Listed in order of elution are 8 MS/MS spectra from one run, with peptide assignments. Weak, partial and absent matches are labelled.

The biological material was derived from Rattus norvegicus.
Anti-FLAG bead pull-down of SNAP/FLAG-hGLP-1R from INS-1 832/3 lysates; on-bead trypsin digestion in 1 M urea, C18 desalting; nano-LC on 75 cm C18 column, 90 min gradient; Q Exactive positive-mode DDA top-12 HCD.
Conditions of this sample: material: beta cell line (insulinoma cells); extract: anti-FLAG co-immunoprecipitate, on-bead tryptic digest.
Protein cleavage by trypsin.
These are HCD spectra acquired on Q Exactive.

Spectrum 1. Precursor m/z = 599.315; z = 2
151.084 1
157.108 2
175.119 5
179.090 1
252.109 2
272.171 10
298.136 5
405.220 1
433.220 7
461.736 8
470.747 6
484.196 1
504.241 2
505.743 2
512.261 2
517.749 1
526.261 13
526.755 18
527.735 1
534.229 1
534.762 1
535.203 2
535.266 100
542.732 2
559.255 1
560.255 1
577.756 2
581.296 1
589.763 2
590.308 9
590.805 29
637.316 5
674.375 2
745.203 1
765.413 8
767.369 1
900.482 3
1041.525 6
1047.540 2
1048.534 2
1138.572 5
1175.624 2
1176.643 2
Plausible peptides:
1. RFEKPLEEK and a sodium ion in place of a proton (+21.982 Da), position not fixed by the fragments: fairly high
Annotation: 298.136 [y2]; 637.316 [y5]; 765.413 [y6]; 1041.525 [y8]; 433.220 [b3]; 900.482 [b7]; 526.261 [b8(2+)]; 512.261 [y8-H2O(2+)]; 517.749 [b8-NH3(2+)]; 405.220 [a3]; 590.308 [precursor-H2O(2+)]; 590.805 [precursor-NH3(2+)]

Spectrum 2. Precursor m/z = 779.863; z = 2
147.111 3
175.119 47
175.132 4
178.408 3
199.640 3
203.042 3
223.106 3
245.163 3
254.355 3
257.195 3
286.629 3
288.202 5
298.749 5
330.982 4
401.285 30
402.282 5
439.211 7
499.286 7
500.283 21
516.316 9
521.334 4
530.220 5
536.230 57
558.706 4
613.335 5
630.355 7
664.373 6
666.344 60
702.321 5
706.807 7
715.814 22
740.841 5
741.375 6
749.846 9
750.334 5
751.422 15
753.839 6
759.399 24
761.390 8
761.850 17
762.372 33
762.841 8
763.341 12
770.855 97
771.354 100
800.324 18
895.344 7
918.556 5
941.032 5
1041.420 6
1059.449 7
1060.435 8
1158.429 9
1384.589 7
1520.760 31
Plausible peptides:
1. KKQDFDENDILR + a calcium ion in place of two protons (+37.947 Da) (site open): fairly high
Annotation: 175.119 [y1]; 288.202 [y2]; 401.285 [y3]; 516.316 [y4]; 630.355 [y5]; 759.399 [y6]; 1059.449 [y8]; 530.220 [y8(2+)]; 715.814 [y11(2+)]; 257.195 [b2]; 500.283 [b4]; 800.324 [b6]; 1158.429 [b9]; 1384.589 [b11]; 499.286 [y4-NH3]; 613.335 [y5-NH3]; 741.375 [y6-H2O]; 895.344 [y7-NH3]; 1041.420 [y8-H2O]; 706.807 [y11-H2O(2+)]; 770.855 [precursor-H2O(2+)]; 771.354 [precursor-NH3(2+)]

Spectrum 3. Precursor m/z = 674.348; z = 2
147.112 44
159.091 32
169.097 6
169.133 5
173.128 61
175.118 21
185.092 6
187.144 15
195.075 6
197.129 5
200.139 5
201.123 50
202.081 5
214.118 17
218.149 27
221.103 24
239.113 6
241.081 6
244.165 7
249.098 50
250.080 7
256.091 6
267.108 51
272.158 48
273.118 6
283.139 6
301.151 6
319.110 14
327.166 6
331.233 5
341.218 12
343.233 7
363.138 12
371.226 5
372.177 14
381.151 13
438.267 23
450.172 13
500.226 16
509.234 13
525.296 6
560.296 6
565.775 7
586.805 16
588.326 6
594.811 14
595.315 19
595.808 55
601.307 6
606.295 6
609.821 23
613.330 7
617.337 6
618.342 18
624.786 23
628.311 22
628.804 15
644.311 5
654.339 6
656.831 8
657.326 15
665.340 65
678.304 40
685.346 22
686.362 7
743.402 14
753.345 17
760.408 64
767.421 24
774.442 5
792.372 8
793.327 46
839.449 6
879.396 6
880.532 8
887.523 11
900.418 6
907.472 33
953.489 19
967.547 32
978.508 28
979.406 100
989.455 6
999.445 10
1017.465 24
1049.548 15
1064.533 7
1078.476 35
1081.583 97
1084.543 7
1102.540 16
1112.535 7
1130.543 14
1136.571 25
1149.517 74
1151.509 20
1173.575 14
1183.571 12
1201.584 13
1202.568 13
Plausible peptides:
1. EHNSILETALAK + a sodium ion in place of a proton (+21.982 Da) (site open): fairly high
Annotation: 147.112 [y1]; 218.149 [y2]; 331.233 [y3]; 654.339 [y6]; 767.421 [y7]; 967.547 [y9]; 1081.583 [y10]; 609.821 [y11(2+)]; 267.108 [b2]; 381.151 [b3]; 1017.465 [b9]; 509.234 [b9(2+)]; 1130.543 [b10]; 565.775 [b10(2+)]; 1201.584 [b11]; 200.139 [y2-H2O]; 201.123 [y2-NH3]; 601.307 [y11-NH3(2+)]; 249.098 [b2-H2O]; 363.138 [b3-H2O]; 450.172 [b4-H2O]; 999.445 [b9-H2O]; 500.226 [b9-H2O(2+)]; 1112.535 [b10-H2O]; 1183.571 [b11-H2O]; 239.113 [a2]; 1102.540 [a10]; 665.340 [precursor-H2O(2+)]

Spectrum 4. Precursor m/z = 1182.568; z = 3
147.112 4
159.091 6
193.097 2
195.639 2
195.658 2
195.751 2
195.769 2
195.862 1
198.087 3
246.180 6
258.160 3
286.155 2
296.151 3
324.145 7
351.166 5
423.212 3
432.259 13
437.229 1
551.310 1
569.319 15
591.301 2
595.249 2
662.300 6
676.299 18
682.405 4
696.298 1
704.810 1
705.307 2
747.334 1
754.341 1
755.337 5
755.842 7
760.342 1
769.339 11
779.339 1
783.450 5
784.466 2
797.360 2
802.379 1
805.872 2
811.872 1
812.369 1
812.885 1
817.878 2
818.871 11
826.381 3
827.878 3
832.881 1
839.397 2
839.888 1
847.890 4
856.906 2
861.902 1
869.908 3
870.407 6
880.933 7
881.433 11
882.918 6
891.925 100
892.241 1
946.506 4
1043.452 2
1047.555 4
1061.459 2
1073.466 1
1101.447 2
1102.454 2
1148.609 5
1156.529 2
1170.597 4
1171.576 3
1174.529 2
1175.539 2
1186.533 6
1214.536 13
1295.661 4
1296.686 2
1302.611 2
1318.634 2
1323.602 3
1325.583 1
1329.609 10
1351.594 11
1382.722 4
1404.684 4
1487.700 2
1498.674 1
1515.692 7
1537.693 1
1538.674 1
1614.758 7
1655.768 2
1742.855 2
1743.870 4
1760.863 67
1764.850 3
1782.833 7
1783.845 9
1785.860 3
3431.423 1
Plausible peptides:
1. DSLRMAIMVQSPMFDGKVPHWYHFSCFWK with an M+2 precursor: low
Annotation: 147.112 [y1]; 1537.693 [y11]; 769.339 [y11(2+)]; 818.871 [y12(2+)]; 1764.850 [y13]; 882.918 [y13(2+)]; 1156.529 [y18(2+)]; 1614.758 [y26(2+)]; 861.902 [b15(2+)]; 760.342 [y11-H2O(2+)]; 159.091 [Imm-W]

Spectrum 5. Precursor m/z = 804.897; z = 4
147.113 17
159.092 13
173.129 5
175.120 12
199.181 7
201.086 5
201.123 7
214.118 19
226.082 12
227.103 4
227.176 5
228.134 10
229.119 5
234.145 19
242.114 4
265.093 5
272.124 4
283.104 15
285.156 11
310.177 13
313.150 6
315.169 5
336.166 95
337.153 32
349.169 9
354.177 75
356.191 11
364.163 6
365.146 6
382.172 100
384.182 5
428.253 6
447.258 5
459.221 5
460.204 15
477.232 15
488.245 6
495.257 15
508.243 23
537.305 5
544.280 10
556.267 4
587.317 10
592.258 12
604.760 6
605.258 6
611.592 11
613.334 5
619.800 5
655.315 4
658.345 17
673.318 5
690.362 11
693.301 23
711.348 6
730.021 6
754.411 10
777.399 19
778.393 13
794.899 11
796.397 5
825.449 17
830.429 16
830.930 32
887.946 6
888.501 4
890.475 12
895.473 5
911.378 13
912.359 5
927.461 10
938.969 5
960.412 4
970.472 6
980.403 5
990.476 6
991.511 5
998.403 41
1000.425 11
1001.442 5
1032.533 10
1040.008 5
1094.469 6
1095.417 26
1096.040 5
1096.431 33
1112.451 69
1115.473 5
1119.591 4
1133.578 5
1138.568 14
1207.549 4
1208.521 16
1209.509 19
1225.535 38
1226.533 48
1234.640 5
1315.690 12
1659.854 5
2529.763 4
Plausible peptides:
1. GGVAAEALKDPEVCTDPSQLTTHAMGVNIYK with an M+1 precursor: fairly high
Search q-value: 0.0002
Annotation: 147.113 [y1]; 310.177 [y2]; 537.305 [y4]; 895.473 [y8]; 1032.533 [y9]; 1133.578 [y10]; 1234.640 [y11]; 1659.854 [y15]; 830.429 [y15(2+)]; 887.946 [y16(2+)]; 214.118 [b3]; 285.156 [b4]; 356.191 [b5]; 556.267 [b7]; 1138.568 [b12]; 991.511 [b11-H2O]; 830.930 [y15(2+) isotope]

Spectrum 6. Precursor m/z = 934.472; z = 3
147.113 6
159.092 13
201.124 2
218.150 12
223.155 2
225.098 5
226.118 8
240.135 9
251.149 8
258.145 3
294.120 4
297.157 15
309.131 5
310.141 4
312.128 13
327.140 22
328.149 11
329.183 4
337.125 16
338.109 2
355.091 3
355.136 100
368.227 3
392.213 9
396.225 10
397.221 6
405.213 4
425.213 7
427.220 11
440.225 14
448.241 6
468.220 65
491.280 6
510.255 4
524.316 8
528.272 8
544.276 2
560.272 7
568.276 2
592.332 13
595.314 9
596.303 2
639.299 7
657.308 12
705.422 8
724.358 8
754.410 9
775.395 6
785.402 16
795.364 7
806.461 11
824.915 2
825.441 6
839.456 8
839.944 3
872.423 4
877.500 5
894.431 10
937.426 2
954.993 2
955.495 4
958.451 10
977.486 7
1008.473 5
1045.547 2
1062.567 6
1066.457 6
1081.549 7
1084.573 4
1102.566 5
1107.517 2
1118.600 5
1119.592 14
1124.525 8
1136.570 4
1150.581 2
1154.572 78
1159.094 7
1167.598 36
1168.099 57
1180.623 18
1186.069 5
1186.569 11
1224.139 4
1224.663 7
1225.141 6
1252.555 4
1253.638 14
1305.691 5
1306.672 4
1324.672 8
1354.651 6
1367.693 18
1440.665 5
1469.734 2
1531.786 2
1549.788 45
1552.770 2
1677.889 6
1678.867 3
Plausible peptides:
1. (carb)-SSHLPTEVTEKPQAVPVSFEFTEAK: medium
Annotation: 147.113 [y1]; 218.150 [y2]; 448.241 [y4]; 595.314 [y5]; 724.358 [y6]; 958.451 [y8]; 1154.572 [y10]; 1253.638 [y11]; 1324.672 [y12]; 1549.788 [y14]; 775.395 [y14(2+)]; 1677.889 [y15]; 1167.598 [y21(2+)]; 1224.139 [y22(2+)]; 355.136 [b3]; 468.220 [b4]; 795.364 [b7]; 894.431 [b8]; 1124.525 [b10]; 201.124 [y2-NH3]; 329.183 [y3-H2O]; 1136.570 [y10-H2O]; 1306.672 [y12-H2O]; 1531.786 [y14-H2O]; 337.125 [b3-H2O]; 327.140 [a3]; 440.225 [a4]; 223.155 [internal HL-CO]; 225.098 [internal SH]; 226.118 [internal PQ]; 240.135 [internal EK-H2O]; 251.149 [internal HL]; 258.145 [internal EK]; 297.157 [internal PQA]; 310.141 [internal PTE-H2O]; 328.149 [internal PTE]; 396.225 [internal PQAV]; 427.220 [internal PTEV]; 560.272 [internal PVSFE]; 657.308 [internal PTEVTE]; 1168.099 [y21(2+) isotope]

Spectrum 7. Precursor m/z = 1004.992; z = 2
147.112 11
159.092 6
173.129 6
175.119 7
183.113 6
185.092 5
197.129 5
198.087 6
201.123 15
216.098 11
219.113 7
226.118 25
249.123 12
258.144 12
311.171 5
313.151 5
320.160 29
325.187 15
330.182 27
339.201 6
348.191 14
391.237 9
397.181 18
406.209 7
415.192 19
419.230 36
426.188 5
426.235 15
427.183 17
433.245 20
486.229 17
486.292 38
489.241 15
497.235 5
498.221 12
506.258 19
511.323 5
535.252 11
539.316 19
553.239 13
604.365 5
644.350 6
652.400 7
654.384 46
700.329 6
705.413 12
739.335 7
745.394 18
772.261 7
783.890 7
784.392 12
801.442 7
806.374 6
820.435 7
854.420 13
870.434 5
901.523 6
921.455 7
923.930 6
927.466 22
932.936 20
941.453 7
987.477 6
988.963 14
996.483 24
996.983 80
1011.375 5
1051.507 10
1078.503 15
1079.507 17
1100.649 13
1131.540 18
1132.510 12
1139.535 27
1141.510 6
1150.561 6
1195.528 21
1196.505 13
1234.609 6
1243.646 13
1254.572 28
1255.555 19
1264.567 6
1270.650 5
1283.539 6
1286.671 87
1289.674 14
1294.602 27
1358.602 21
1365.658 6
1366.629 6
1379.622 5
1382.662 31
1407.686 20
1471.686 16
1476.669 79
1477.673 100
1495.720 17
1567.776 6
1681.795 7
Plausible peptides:
1. VTFALPDDEAEDTSSLAVK with an M+1 precursor: high
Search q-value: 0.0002
Annotation: 147.112 [y1]; 604.365 [y6]; 705.413 [y7]; 820.435 [y8]; 1379.622 [y13]; 1476.669 [y14]; 201.123 [b2]; 348.191 [b3]; 419.230 [b4]; 183.113 [b2-H2O]; 330.182 [b3-H2O]; 173.129 [a2]; 1477.673 [y14 isotope]

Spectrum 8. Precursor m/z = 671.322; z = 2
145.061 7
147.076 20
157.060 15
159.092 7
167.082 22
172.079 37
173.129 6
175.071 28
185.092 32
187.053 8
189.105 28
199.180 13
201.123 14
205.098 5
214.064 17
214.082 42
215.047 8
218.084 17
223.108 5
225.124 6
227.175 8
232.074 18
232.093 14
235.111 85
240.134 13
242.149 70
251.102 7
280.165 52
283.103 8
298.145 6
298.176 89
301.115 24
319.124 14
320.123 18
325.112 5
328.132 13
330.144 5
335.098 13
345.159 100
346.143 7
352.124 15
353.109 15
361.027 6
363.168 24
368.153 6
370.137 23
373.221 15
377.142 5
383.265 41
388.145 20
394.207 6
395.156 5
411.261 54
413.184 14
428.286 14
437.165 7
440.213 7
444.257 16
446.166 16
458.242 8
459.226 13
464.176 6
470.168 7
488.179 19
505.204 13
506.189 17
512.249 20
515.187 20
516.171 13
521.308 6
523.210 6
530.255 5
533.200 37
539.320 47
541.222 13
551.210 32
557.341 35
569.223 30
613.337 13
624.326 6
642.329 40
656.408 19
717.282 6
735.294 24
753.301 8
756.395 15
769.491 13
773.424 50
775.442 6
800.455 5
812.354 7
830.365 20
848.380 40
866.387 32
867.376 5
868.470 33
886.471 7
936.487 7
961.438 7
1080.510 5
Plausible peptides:
1. SSGSSYPSLLQCL: high
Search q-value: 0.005
Annotation: 235.111 [y2]; 363.168 [y3]; 773.424 [y7]; 936.487 [y8]; 175.071 [b2]; 232.093 [b3]; 319.124 [b4]; 569.223 [b6]; 753.301 [b8]; 866.387 [b9]; 345.159 [y3-H2O]; 346.143 [y3-NH3]; 458.242 [y4-H2O]; 459.226 [y4-NH3]; 756.395 [y7-NH3]; 157.060 [b2-H2O]; 214.082 [b3-H2O]; 301.115 [b4-H2O]; 388.145 [b5-H2O]; 551.210 [b6-H2O]; 735.294 [b8-H2O]; 848.380 [b9-H2O]; 147.076 [a2]; 541.222 [a6]; 280.165 [internal PSL-H2O]; 298.176 [internal PSL]; 395.156 [internal GSSY]; 411.261 [internal PSLL]; 539.320 [internal PSLLQ]; 642.329 [internal PSLLQC]